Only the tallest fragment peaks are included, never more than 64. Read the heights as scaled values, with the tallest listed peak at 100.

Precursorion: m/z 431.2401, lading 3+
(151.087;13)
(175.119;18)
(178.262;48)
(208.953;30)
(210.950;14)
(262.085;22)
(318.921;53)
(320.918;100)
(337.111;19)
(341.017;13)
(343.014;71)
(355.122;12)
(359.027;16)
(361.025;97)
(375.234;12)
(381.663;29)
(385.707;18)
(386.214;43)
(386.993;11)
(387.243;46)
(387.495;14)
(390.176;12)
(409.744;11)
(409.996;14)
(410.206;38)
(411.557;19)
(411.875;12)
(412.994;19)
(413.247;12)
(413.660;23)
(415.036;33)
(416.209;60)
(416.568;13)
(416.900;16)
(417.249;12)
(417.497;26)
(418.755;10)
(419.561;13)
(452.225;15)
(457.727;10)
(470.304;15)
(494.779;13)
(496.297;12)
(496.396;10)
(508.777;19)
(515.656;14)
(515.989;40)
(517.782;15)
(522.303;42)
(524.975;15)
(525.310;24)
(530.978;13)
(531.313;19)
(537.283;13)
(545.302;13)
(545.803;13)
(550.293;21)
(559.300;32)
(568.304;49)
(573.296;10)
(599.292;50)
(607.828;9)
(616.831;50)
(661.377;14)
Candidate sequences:
* RTQPMRFVTR, 0.99
Molecular formula: C55H94N20O14S | Calculated monoisotopic mass: 1290.6979 Da | Error: +0.4 ppm | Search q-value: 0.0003 | Taxon: Homo sapiens | Measured neutral mass: 1290.698 Da | Stretches of unproven order: P4-R6
What each peak is: 175.12 y1; 375.23 y3; 385.71 b6^2; 386.21 b3; 508.78 b8^2; 517.78 y8^2; 522.30 y4; 550.29 b9-H2O^2; 559.30 b9^2; 568.30 y9^2; 661.38 y5-NH3

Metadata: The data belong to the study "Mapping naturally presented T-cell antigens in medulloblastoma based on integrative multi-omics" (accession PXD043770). The biological source of the sample is Homo sapiens. Recorded for this sample: material: brain tumor tissue; clinical group: medulloblastoma; extract: HLA class I immunoprecipitation (W6/32). Peptides analyzed as is, no protease digest. Fragmentation was carried out by CID, with Orbitrap Fusion Lumos as the instrument.